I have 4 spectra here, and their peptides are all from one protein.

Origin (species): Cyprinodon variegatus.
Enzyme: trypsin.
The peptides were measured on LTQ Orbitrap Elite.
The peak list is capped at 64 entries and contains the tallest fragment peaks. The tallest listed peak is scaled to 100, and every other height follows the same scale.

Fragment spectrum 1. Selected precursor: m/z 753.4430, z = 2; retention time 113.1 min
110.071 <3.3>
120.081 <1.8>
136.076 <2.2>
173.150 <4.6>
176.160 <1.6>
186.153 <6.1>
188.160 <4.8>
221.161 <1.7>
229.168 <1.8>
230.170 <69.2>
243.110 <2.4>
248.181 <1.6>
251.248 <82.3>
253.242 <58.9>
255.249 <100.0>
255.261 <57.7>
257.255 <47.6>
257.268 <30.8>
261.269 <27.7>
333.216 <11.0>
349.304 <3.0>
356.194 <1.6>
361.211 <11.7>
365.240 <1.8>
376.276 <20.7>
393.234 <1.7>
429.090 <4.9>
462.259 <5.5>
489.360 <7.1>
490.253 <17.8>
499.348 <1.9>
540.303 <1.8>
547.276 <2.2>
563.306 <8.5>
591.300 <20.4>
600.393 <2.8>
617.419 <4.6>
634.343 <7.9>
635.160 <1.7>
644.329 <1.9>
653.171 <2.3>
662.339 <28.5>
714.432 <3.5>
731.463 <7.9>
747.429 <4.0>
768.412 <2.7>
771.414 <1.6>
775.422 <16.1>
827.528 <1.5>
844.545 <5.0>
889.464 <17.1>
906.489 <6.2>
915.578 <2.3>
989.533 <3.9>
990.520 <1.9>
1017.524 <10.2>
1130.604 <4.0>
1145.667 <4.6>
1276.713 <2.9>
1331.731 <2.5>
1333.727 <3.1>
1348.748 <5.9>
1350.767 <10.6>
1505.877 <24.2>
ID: [TMT6plex]-METALNQLK[TMT6plex], near certain
Assigned peaks:
cleaved tag: 230.170
b4: 662.339
parent: 1505.877
y1: 376.276
b3: 591.300
b2: 490.253
b6: 889.464
b5: 775.422
b1: 361.211
a1: 333.216
b7: 1017.524
a3: 563.306
a4: 634.343
y4: 731.463
y2: 489.360
a2: 462.259
y5: 844.545
y8: 1145.667
y3: 617.419
a5: 747.429
b8: 1130.604
a7: 989.533
y4-NH3: 714.432
y3-NH3: 600.393
y6: 915.578
b4-H2O: 644.329
internal-LNQ: 356.194

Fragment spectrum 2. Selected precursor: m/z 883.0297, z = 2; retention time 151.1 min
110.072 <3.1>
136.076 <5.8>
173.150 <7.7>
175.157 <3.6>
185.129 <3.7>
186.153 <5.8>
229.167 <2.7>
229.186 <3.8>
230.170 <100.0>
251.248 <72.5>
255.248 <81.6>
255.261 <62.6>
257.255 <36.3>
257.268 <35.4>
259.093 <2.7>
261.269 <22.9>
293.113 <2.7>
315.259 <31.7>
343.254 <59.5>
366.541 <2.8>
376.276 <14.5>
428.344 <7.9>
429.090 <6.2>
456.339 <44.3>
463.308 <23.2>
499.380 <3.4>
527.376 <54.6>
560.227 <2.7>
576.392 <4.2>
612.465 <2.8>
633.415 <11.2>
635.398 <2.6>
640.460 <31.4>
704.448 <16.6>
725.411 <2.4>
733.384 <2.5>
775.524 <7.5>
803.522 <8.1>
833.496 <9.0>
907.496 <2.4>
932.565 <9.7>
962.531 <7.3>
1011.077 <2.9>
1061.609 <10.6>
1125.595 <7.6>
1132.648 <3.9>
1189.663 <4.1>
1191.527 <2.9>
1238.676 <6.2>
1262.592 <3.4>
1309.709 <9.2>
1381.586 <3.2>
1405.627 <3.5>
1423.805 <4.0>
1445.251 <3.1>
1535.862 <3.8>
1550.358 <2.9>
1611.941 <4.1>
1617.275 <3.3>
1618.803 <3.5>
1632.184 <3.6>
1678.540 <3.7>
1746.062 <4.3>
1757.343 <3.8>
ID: [TMT6plex]-LIALYEEAGISK[TMT6plex], near certain
Assigned peaks:
cleaved tag: 230.170
b1: 343.254
b3: 527.376
b2: 456.339
a1: 315.259
b4: 640.460
y2: 463.308
y5: 704.448
y1: 376.276
y4: 633.415
b7: 1061.609
b6: 932.565
y10: 1309.709
y6: 833.496
b5: 803.522
a2: 428.344
y8: 1125.595
a5: 775.524
y7: 962.531
y9: 1238.676
immonium Y: 136.076
y3: 576.392
b9: 1189.663
b8: 1132.648
internal-IA: 185.129
a3: 499.380
a4: 612.465
internal-EE: 259.093
internal-YE: 293.113

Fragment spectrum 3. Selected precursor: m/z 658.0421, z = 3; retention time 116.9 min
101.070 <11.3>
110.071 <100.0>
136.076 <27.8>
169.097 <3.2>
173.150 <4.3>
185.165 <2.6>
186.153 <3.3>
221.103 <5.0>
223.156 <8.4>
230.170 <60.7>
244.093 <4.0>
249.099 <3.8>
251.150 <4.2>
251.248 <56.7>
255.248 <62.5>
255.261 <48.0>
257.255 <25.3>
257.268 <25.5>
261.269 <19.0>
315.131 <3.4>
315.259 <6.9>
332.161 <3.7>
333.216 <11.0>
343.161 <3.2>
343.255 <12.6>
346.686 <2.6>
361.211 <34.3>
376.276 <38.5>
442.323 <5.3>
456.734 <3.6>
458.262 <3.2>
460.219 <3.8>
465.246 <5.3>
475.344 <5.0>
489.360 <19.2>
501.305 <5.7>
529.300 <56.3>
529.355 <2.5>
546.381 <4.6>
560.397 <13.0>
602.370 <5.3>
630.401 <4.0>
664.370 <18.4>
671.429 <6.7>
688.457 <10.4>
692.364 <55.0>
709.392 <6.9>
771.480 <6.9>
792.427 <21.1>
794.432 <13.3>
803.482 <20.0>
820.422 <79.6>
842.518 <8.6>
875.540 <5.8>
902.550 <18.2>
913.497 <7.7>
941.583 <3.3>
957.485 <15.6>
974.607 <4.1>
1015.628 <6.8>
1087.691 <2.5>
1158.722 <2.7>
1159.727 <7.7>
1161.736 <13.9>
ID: [TMT6plex]-MPAYQHLVDQAIK[TMT6plex], near certain
Assigned peaks:
immonium H: 110.071
b5: 820.422
cleaved tag: 230.170
b3: 529.300
b4: 692.364
y1: 376.276
b1: 361.211
immonium Y: 136.076
a5: 792.427
y5: 803.482
y2: 489.360
a4: 664.370
y6: 902.550
b6: 957.485
y3: 560.397
immonium Q: 101.070
a1: 333.216
y4: 688.457
internal-HL-CO: 223.156
y7: 1015.628
y4-NH3: 671.429
a3: 501.305
internal-HLVD: 465.246
internal-HL: 251.150
internal-DQ: 244.093
internal-PAYQ: 460.219
internal-PAY: 332.161
internal-DQA: 315.131
internal-PA: 169.097
internal-VDQ: 343.161
b2: 458.262

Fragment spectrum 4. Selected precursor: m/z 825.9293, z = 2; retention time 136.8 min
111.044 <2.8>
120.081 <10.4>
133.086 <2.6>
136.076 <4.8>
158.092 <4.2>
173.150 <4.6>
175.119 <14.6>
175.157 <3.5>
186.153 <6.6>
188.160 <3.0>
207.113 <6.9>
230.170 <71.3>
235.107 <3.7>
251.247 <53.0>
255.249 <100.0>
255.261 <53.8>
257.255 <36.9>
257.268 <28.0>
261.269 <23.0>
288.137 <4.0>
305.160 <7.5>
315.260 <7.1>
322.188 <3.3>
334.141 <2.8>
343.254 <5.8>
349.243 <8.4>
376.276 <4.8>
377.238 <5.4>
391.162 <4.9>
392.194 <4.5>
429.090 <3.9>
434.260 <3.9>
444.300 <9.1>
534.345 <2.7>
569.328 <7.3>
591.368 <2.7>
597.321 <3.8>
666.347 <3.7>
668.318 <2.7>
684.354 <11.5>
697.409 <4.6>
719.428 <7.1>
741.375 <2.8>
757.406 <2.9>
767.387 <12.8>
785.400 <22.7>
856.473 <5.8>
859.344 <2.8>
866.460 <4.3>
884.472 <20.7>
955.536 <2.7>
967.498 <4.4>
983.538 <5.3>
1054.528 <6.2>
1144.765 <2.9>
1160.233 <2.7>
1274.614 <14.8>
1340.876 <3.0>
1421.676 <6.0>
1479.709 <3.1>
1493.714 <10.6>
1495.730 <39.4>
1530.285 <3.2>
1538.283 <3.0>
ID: [TMT6plex]-FGYSTVVMGASFR, near certain
Assigned peaks:
cleaved tag: 230.170
b5: 785.400
b6: 884.472
y12: 1274.614
y1: 175.119
y7: 767.387
b4: 684.354
immonium F: 120.081
a1: 349.243
y2-NH3: 305.160
a3: 569.328
y10: 1054.528
a6: 856.473
b1: 377.238
b7: 983.538
immonium Y: 136.076
y3-NH3: 392.194
y9: 967.498
y8: 866.460
y1-NH3: 158.092
internal-VMG: 288.137
b2: 434.260
b3: 597.321
b4-H2O: 666.347
y2: 322.188
a5: 757.406
y6: 668.318
Likely also present: [TMT6plex]-LTFQFSYGTK[TMT6plex]/2 at m/z 825.47, with y1 376.276, b2 444.300, y3 534.345, b3 591.368, y4 697.409, b4 719.428

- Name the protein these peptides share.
  Transaldolase (A0A3Q2DC91).

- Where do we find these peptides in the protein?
  METALNQLK (12-20), MPAYQHLVDQAIK (56-68), LIALYEEAGISK (126-137), FGYSTVVMGASFR (228-240).

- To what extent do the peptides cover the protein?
  They cover 47 of 375 residues (13%).